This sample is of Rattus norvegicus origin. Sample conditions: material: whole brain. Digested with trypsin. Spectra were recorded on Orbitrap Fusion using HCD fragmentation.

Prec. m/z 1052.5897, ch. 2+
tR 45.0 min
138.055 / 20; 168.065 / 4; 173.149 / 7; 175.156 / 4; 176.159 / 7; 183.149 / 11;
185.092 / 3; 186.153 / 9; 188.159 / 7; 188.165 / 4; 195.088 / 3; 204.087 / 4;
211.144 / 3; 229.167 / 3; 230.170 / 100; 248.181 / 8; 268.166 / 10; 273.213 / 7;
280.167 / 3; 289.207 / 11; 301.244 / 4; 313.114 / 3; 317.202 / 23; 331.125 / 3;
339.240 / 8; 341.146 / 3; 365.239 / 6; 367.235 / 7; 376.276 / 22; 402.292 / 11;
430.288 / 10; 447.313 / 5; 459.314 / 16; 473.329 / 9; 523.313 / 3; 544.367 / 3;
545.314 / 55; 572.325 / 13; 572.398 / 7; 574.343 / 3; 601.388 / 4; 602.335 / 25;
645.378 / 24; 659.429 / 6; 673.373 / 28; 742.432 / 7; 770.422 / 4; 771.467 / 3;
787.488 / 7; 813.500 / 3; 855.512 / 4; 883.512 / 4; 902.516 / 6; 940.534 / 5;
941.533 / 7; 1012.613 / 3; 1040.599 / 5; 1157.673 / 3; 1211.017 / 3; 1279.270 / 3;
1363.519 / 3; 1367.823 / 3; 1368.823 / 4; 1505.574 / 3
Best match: (+229.16)-SLDGAPIGVVDQSLM(+15.99)K(+229.16), probability 99%
Modified residues: a TMT 6/10/11-plex tag on the N-terminus, oxidation on M15 and a TMT 6/10/11-plex tag on K16 | Chemical formula: C86[13C]8H160N20[15N]2O29S | Mass error: -0.1 ppm | Intensity explained: 68% | Bond coverage: 10 of 15 | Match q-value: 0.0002 | Protein's organism: Rattus norvegicus
Assignments: 230.17 [cleaved tag], 268.17 [int(PIG)], 289.21 [a1+], 313.11 [int(DQS-H2O)], 317.20 [b1+], 331.13 [int(DQS)], 341.15 [int(DGAP)], 367.24 [int(PIGV)], 376.28 [y1+], 402.29 [a2+], 430.29 [b2+], 459.31 [y2-CH4SO+], 523.31 [y2+], 545.31 [b3+], 572.40 [y3-CH4SO+], 574.34 [a4+], 602.34 [b4+], 645.38 [a5+], 659.43 [y4-CH4SO+], 673.37 [b5+], 742.43 [a6+], 770.42 [b6+], 787.49 [y5-CH4SO+], 855.51 [a7+], 883.51 [b7+], 902.52 [y6-CH4SO+], 940.53 [b8+], 1157.67 [y9-CH4SO+]